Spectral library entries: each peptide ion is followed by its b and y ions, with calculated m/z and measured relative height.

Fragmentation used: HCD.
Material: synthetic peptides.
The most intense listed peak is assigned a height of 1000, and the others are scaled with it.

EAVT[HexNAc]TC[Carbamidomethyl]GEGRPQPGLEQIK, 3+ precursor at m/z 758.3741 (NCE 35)
(147.1128 370)(y1) (201.0870 1000)(b2) (260.1969 280)(y2) (300.1554 330)(b3)
(388.2554 190)(y3) (517.2980 80)(y4) (676.3701 70)(y12^2+) (687.4036 60)(y6)
(704.8808 100)(y13^2+) (784.4564 500)(y7) (784.8961 490)(y14^2+) (835.4200 440)(y15^2+)
(1009.5677 100)(y9) (1222.6902 180)(y11) (1408.7543 90)(y13) (1568.7849 80)(y14)

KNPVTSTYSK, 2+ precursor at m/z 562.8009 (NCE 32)
(147.1128 40)(y1) (234.1448 90)(y2) (243.1452 160)(b2) (397.2082 40)(y3)
(439.2664 10)(b4) (441.7320 110)(y8^2+) (498.2558 40)(y4) (498.7535 30)(y9^2+)
(585.2878 70)(y5) (686.3356 190)(y6) (728.3937 20)(b7) (785.4039 60)(y7)
(882.4567 1000)(y8) (891.4570 20)(b8) (978.4891 30)(b9) (996.4996 240)(y9)

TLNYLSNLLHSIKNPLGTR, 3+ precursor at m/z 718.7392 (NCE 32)
(175.1190 60)(y1) (215.1390 300)(b2) (272.1661 30)(y5^2+) (329.1819 180)(b3)
(333.1881 60)(y3) (492.2453 50)(b4) (543.3250 170)(y5) (561.8226 190)(y10^2+)
(618.3646 60)(y11^2+) (657.3679 130)(y6) (674.9066 80)(y12^2+) (731.9281 90)(y13^2+)
(775.4441 670)(y14^2+) (785.4628 140)(y7) (831.9861 740)(y15^2+) (898.5469 110)(y8)
(913.5178 520)(y16^2+) (970.5392 1000)(y17^2+) (985.5789 250)(y9) (1122.6378 320)(y10)
(1235.7219 90)(y11) (1549.8809 40)(y14)

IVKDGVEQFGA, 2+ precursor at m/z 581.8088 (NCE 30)
(147.0764 630)(y2) (213.1598 500)(b2) (294.1448 660)(y3) (341.2547 30)(b3)
(371.2107 70)(b7^2+) (422.2034 90)(y4) (435.2400 280)(b8^2+) (456.2816 100)(b4)
(508.7742 40)(b9^2+) (513.3031 50)(b5) (551.2460 50)(y5) (612.3715 180)(b6)
(741.4141 230)(b7) (822.3629 30)(y8) (869.4727 760)(b8) (950.4578 1000)(y9)
(1016.5411 110)(b9) (1049.5262 210)(y10)

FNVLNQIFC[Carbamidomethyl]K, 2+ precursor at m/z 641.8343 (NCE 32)
(147.1128 90)(y1) (262.1186 1000)(b2) (307.1435 260)(y2) (361.1870 250)(b3)
(454.2119 350)(y3) (474.2711 20)(b4) (567.2960 130)(y4) (568.3000 20)(y9^2+)
(588.3140 20)(b5) (695.3545 80)(y5) (716.3726 20)(b6) (809.3975 430)(y6)
(829.4567 10)(b7) (922.4815 480)(y7) (1021.5499 240)(y8) (1135.5929 60)(y9)

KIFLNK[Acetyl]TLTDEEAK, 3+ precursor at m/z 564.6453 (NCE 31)
(147.1128 120)(y1) (218.1499 220)(y2) (242.1863 30)(b2) (346.6585 40)(y6^2+)
(347.1925 100)(y3) (389.2547 100)(b3) (393.7473 280)(b6^2+) (444.2711 90)(b7^2+)
(476.2351 200)(y4) (502.3388 130)(b4) (591.2620 280)(y5) (616.3817 100)(b5)
(692.3098 1000)(y6) (786.4872 150)(b6) (805.3938 560)(y7) (887.5349 170)(b7)
(906.4415 270)(y8)

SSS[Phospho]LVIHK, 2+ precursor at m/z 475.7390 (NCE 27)
(147.1128 300)(y1) (175.0713 130)(b2) (284.1717 1000)(y2) (342.0697 40)(b3)
(388.7069 60)(y6^2+) (397.2558 150)(y3) (432.2230 40)(y7^2+) (496.3242 180)(y4)
(554.2222 40)(b5) (609.4083 220)(y5) (776.4066 120)(y6) (804.3652 110)(b7)

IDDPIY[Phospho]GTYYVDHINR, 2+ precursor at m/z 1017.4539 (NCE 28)
(175.1190 50)(y1) (229.1183 10)(b2) (289.1619 70)(y2) (344.1452 60)(b3)
(402.2459 50)(y3) (441.1980 90)(b4) (539.3049 210)(y4) (554.2820 60)(b5)
(654.3318 180)(y5) (740.8165 100)(y11^2+) (753.4002 120)(y6) (797.3117 90)(b6)
(845.8849 1000)(y13^2+) (854.3332 10)(b7) (903.3984 250)(y14^2+) (916.4636 210)(y7)
(955.3809 30)(b8) (960.9118 60)(y15^2+) (1079.5269 150)(y8) (1118.4442 20)(b9)
(1180.5746 60)(y9) (1237.5961 370)(y10) (1480.6256 190)(y11) (1593.7097 50)(y12)
(1690.7625 20)(y13) (1859.7888 10)(b15)